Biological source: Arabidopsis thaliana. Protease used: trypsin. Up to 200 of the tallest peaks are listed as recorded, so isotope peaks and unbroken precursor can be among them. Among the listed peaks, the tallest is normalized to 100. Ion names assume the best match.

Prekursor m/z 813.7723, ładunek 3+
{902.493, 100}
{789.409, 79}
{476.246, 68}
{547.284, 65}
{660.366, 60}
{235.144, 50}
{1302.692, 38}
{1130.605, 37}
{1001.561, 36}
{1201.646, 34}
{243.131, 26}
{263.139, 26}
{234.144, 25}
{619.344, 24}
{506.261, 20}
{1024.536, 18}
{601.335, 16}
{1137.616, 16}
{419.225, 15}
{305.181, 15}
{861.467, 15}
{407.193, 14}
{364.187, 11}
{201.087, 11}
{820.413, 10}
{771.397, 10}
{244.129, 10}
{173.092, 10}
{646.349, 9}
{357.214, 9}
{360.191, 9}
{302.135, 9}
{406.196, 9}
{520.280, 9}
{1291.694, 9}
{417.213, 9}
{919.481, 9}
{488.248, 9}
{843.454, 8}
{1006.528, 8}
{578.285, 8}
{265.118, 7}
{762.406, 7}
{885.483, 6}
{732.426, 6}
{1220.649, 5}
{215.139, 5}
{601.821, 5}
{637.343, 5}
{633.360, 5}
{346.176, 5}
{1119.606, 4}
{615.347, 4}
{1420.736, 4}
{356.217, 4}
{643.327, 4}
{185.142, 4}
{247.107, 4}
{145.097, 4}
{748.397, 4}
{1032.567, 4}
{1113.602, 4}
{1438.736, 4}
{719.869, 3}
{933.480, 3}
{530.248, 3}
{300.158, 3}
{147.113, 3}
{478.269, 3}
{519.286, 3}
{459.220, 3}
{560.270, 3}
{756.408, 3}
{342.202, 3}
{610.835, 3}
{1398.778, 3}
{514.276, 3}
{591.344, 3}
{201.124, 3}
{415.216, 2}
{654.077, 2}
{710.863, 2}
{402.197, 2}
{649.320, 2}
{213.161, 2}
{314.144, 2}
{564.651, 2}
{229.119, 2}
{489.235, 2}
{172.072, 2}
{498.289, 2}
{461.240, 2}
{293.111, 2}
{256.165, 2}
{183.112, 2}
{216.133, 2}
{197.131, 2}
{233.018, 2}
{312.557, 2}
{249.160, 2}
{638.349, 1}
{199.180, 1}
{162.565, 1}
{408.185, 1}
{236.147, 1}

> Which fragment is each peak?
147.113 is y1 | 234.144 is y2 | 305.181 is y3 | 419.225 is y4 | 476.246 is y5 | 547.284 is y6 | 660.366 is y7 | 789.409 is y8 | 902.493 is y9 | 1001.561 is y10 | 1130.605 is y11 | 1201.646 is y12 | 1302.692 is y13 | 263.139 is b2 | 364.187 is b3 | 506.261 is b5 | 619.344 is b6 | 732.426 is b7 | 861.467 is b8 | 1024.536 is b9 | 1137.616 is b10 | 1438.736 is b13 | 216.133 is y2-H2O | 402.197 is y4-NH3 | 459.220 is y5-NH3 | 771.397 is y8-H2O | 346.176 is b3-H2O | 417.213 is b4-H2O | 488.248 is b5-H2O | 843.454 is b8-H2O | 1006.528 is b9-H2O | 1119.606 is b10-H2O | 1220.649 is b11-H2O | 1291.694 is b12-H2O | 1420.736 is b13-H2O | 235.144 is a2 | 478.269 is a5 | 145.097 is internal-TA-CO | 172.072 is internal-GN | 173.092 is internal-TA | 201.087 is internal-AE | 201.124 is internal-EV-CO | 213.161 is internal-VL | 215.139 is internal-LT | 229.119 is internal-EV | 244.129 is internal-TAA | 247.107 is internal-YT-H2O | 256.165 is internal-AAI | 265.118 is internal-YT | 293.111 is internal-EY | 300.158 is internal-AEV | 302.135 is internal-TAE | 314.144 is internal-AGNA | 342.202 is internal-EVL | 356.217 is internal-ILE | 357.214 is internal-TAAI | 406.196 is internal-LEY | 407.193 is internal-YTAA | 415.216 is internal-LTAE | 236.147 is a2 M+1

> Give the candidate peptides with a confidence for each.
VYTAAILEYLTAEVLELAGNASK
Reliability: 99%

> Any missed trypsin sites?
Count: 0.

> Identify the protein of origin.
Probable histone H2A variant 3 (At1g52740, Q9C944), residues 62 to 84.

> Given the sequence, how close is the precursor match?
Compared with the calculated m/z (813.7721), the error amounts to +0.3 ppm.